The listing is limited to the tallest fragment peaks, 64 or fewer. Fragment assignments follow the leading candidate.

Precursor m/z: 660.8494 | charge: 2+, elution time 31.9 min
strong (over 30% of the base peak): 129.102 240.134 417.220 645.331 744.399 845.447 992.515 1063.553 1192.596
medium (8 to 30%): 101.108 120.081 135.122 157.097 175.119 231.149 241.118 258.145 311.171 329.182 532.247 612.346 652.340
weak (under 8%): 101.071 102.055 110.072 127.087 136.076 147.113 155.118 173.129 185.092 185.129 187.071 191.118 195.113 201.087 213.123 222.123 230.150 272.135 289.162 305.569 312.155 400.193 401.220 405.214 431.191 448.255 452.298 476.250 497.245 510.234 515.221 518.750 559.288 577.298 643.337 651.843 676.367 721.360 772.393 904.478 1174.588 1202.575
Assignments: y9 = 1063.553; y7 = 845.447; y3 = 417.220; b2-H2O = 240.134; y10 = 1192.596; y5 = 645.331; y8 = 992.515; y6 = 744.399; y4 = 532.247; y1 = 175.119; b2 = 258.145; b3 = 329.182; p-NH3^2 = 652.340; b3-H2O = 311.171; F immonium = 120.081; b2-NH3 = 241.118; a1 = 101.108; E immonium = 102.055; b4 = 476.250; p-H2O^2 = 651.843; b3-NH3 = 312.155; a4 = 448.255; y3-NH3 = 400.193; y10-H2O = 1174.588; b6 = 676.367; b8 = 904.478; y2 = 289.162; int EA = 201.087; y4-NH3 = 515.221; b5-H2O = 559.288; b5 = 577.298; a2 = 230.150; Q immonium = 101.071; y2-NH3 = 272.135
Peptide call: KEAFTVIDQNR
Confidence: 0.99
Share of listed intensity explained: 68%
Specificity: one end was not made by the enzyme
Order not shown by the fragments: none

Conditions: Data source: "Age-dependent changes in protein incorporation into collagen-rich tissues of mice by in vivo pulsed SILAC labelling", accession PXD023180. Sample from Mus musculus. The sample: treatment: pulsed SILAC heavy lysine diet. Peptides were generated by digestion with trypsin. Fragmentation was done with HCD.